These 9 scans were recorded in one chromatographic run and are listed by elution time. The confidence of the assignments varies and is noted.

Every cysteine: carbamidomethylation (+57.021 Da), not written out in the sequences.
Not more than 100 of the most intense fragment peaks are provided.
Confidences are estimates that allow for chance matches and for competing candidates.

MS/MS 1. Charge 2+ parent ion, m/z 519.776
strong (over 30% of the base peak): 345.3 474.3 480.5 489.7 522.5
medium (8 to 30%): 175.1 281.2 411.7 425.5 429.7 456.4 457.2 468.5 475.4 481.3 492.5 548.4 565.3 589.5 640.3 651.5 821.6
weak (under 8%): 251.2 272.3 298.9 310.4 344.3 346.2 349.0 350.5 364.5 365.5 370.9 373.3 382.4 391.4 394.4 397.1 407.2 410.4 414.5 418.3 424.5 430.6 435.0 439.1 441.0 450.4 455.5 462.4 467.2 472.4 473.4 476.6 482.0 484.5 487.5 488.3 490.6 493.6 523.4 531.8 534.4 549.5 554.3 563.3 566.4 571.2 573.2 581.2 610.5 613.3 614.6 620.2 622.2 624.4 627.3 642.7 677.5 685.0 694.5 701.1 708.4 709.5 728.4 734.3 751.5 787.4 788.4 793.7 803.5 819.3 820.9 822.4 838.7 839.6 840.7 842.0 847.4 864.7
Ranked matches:
  [Carbamyl]-HLRDEGLR	0.85
Ions assigned: 175.1 [y1], 345.3 [y3], 429.7 [y7^2], 456.4 [y4-H2O], 474.3 [y4], 475.4 [y4 isotope], 548.4 [b4-NH3], 549.5 [b4-NH3 isotope], 565.3 [b4], 566.4 [b4 isotope], 589.5 [y5], 694.5 [b5]

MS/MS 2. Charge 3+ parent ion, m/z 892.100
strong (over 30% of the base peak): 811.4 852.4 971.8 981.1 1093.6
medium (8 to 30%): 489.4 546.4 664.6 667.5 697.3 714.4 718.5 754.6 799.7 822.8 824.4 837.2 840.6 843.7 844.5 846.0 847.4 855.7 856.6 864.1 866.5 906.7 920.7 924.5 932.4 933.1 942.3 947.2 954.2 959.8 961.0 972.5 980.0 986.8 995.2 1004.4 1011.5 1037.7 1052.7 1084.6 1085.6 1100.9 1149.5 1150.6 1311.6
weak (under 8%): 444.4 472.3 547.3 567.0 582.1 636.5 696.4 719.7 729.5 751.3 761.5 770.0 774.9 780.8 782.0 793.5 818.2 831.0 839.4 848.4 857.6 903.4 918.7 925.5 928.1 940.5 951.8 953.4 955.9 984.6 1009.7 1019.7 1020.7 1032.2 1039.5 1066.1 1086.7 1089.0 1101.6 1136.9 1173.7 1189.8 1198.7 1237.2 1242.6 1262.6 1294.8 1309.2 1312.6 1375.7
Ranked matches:
  GFP[Oxidation]GNPGAP[Oxidation]GSP[Oxidation]GPAGQQGAIGSP[Oxidation]GPAGPR	0.30
Ions assigned: 472.3 [b5-NH3], 489.4 [b5], 667.5 [y7], 696.4 [b8-H2O], 697.3 [b8-NH3], 714.4 [b8], 754.6 [y8], 793.5 [y9-H2O], 811.4 [y9], 840.6 [b19^2], 852.4 [y19^2], 866.5 [b10-H2O], 906.7 [y10-H2O], 924.5 [y10 or y21^2], 971.8 [b11], 981.1 [y22^2], 1052.7 [y12], 1084.6 [b12], 1085.6 [b12 isotope], 1093.6 [y25^2], 1150.6 [y26^2], 1173.7 [b27^2], 1309.2 [y29^2]

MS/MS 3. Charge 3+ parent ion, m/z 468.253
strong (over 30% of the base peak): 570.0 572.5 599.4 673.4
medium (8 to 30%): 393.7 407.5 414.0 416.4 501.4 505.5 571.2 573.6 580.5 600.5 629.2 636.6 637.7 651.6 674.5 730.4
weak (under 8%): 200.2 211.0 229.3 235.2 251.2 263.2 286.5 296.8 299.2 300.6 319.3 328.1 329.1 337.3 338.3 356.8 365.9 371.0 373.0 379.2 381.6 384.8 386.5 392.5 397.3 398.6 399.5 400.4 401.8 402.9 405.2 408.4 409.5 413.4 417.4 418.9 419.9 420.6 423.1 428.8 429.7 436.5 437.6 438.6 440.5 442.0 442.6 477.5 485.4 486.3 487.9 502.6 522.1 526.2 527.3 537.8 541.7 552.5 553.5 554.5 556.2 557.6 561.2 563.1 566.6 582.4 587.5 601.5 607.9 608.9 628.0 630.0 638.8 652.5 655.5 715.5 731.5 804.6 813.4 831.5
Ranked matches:
  [Carbamyl]-RVWNMTATRPK	0.75
Ions assigned: 200.2 [b1], 299.2 [b2], 337.3 [y6^2], 407.5 [b6-H2O^2], 416.4 [b6^2], 485.4 [b3], 486.3 [b3 isotope], 501.4 [y4], 502.6 [y4 isotope], 572.5 [y5], 573.6 [y5 isotope], 580.5 [b9^2], 599.4 [b4], 600.5 [b4 isotope], 629.2 [b10^2], 673.4 [y6], 674.5 [y6 isotope], 730.4 [b5], 731.5 [b5 isotope], 804.6 [y7], 831.5 [b6]

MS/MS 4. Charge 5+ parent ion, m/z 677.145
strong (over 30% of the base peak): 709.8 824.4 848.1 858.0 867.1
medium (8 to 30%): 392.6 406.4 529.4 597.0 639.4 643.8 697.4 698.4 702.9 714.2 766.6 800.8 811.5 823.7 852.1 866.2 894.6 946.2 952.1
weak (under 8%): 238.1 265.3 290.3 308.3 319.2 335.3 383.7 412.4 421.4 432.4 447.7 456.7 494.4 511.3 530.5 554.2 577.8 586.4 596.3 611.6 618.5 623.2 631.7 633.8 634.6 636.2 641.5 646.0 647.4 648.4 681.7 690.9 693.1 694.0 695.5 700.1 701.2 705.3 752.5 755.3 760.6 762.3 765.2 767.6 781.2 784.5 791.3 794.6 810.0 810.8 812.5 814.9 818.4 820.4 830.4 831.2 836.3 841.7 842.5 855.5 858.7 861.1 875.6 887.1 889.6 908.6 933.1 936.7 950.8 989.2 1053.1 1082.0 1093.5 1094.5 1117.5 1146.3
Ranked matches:
  GLHGEFGLP[Oxidation]GPAGPRGERGPP[Oxidation]GESGAAGPTGPIGSR	0.50
Ions assigned: 319.2 [y3], 406.4 [b8^2], 432.4 [y4], 529.4 [y5], 530.5 [y5 isotope], 586.4 [y6], 641.5 [b6], 709.8 [b22^3], 714.2 [y16^2], 766.6 [y8-H2O], 784.5 [y8], 800.8 [b25^3], 811.5 [b8], 812.5 [b8 isotope], 823.7 [b17^2], 824.4 [b26^3], 841.7 [y9], 842.5 [y9 isotope], 848.1 [b27^3], 858.0 [y28^3], 867.1 [b28^3], 894.6 [y10-H2O], 952.1 [b31^3]

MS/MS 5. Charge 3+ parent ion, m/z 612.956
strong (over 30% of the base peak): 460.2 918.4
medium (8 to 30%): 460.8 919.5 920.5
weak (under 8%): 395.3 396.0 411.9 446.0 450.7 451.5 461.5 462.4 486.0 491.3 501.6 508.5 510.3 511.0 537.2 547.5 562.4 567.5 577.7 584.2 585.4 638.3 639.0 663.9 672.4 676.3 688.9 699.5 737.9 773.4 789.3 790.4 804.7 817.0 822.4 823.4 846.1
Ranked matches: no confident match

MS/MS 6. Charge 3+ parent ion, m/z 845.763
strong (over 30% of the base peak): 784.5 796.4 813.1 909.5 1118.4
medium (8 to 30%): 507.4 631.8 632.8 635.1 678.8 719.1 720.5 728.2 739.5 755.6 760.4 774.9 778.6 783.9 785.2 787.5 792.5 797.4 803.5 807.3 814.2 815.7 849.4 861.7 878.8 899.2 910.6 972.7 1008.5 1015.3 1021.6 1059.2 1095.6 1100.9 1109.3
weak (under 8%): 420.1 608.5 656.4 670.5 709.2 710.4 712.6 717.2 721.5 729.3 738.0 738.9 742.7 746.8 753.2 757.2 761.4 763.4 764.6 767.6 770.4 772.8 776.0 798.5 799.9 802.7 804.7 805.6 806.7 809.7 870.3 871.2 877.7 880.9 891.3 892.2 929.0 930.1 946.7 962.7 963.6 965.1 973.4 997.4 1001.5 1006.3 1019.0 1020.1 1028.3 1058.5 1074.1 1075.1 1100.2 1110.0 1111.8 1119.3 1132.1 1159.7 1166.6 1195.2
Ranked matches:
  [Carbamyl]-EKPSGNVHQTFTASVLGMTSTTAK	0.60
  EK[Carbamyl]PSGNVHQTFTASVLGMTSTTAK	0.15
Positional isomers that this scan does not fully resolve.
Ions assigned, taking the likeliest candidate: 507.4 [y5], 608.5 [y6], 656.4 [b6], 739.5 [y7], 755.6 [b7 or b14-H2O^2], 796.4 [y8], 797.4 [y8 isotope], 861.7 [b16-H2O^2], 899.2 [b17^2], 909.5 [y9], 910.6 [y9 isotope], 1008.5 [y10], 1015.3 [b19^2], 1095.6 [y11], 1109.3 [b21^2 or y22-H2O^2], 1118.4 [y22^2], 1166.6 [y12]

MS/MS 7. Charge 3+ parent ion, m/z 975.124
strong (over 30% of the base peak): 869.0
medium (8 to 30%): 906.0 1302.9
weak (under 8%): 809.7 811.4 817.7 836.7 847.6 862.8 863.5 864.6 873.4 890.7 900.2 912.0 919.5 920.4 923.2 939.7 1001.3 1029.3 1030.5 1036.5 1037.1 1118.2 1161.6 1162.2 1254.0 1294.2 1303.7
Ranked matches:
  [Carbamyl]-FEPGQSYAGVVQYSHSQM[Oxidation]QEHVSLR	0.35
Ions assigned: 847.6 [b15^2], 869.0 [y23^3], 873.4 [y14^2], 1001.3 [y17^2], 1036.5 [y18^2], 1118.2 [y19^2], 1302.9 [y23^2]

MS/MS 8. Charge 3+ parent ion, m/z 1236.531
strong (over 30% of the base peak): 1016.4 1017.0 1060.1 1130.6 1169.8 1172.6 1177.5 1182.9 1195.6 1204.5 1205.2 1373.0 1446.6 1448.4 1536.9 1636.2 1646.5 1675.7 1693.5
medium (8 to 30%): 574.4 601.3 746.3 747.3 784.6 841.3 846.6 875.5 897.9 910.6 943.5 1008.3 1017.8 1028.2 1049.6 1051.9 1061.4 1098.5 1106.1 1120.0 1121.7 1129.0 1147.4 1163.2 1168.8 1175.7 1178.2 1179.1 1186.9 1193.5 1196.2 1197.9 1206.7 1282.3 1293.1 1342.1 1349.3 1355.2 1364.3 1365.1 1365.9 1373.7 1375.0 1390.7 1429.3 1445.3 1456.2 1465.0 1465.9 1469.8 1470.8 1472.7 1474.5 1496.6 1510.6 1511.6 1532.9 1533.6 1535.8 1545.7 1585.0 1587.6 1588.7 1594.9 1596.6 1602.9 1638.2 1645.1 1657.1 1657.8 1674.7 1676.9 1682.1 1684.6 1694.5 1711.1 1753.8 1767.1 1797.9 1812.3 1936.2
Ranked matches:
  VTGSASDCALCACPHSPPASFSPTCVLEGDHDFR selected as M+2	0.90
Ions assigned: 574.4 [y4], 746.3 [y6], 747.3 [y6 isotope], 875.5 [y7], 1016.4 [y18^2], 1060.1 [y19^2], 1177.5 [y21^2], 1193.5 [b12], 1373.0 [y24^2], 1429.3 [y25^2], 1465.0 [y26^2], 1532.9 [y13], 1587.6 [b15], 1588.7 [b15 isotope], 1674.7 [b16]

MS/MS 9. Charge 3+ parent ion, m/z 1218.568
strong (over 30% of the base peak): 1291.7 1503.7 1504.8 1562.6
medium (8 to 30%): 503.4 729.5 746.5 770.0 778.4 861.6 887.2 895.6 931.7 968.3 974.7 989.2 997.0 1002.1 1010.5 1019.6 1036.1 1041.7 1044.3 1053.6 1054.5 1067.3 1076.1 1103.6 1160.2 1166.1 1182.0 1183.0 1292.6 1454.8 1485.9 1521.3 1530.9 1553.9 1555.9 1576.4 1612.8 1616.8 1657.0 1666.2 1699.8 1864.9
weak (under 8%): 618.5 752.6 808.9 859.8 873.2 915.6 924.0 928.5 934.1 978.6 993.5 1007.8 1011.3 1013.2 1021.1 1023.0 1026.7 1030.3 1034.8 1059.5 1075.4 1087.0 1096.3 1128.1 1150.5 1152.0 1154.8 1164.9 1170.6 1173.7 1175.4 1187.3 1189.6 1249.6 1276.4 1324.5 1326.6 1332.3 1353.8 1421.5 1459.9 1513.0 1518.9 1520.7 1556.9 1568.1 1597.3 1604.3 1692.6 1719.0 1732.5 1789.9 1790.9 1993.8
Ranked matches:
  [Carbamyl]-DIASTPHELYRNDYATM[Oxidation]LPDSTEIDQDTINR	0.45
Ions assigned: 503.4 [y4], 618.5 [y5], 729.5 [y6-NH3], 746.5 [y6], 752.6 [y13^2], 778.4 [b13^2], 861.6 [y7], 895.6 [b15^2], 974.7 [y8], 1010.5 [b17-H2O^2], 1019.6 [b17^2], 1067.3 [b18-H2O^2], 1076.1 [b18^2], 1103.6 [y9], 1164.9 [y20^2], 1166.1 [y30^3], 1170.6 [b10], 1182.0 [b20^2], 1276.4 [b22^2], 1291.7 [y11], 1292.6 [y11 isotope], 1324.5 [y22^2], 1326.6 [b11], 1454.8 [b25^2], 1503.7 [y13], 1504.8 [y13 isotope], 1518.9 [b26^2], 1555.9 [b13], 1556.9 [b13 isotope], 1562.6 [y26^2], 1576.4 [b27^2], 1612.8 [y27^2], 1616.8 [y14], 1719.0 [b14], 1789.9 [b15], 1790.9 [b15 isotope], 1864.9 [y16]

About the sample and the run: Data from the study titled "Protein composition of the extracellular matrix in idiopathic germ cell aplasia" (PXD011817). The sample analysed here came from Homo sapiens. OCT-embedded testis decellularized; ECM solubilized in urea/thiourea/CHAPS/Zwittergent, FASP tryptic digestion, C18 StageTip desalting; nanoLC (EasyLC) on LTQ-Orbitrap, label-free MaxQuant LFQ quantification. Recorded for this sample: material: testis decellularized extracellular matrix; clinical group: idiopathic non-obstructive azoospermia; extract: urea/thiourea/CHAPS/Zwittergent solubilized ECM proteins, tryptic FASP digest. Peptides were produced with trypsin as the protease. Mass spectrometer used: LTQ Orbitrap. The fragment scans are low resolution (about ±0.5 m/z).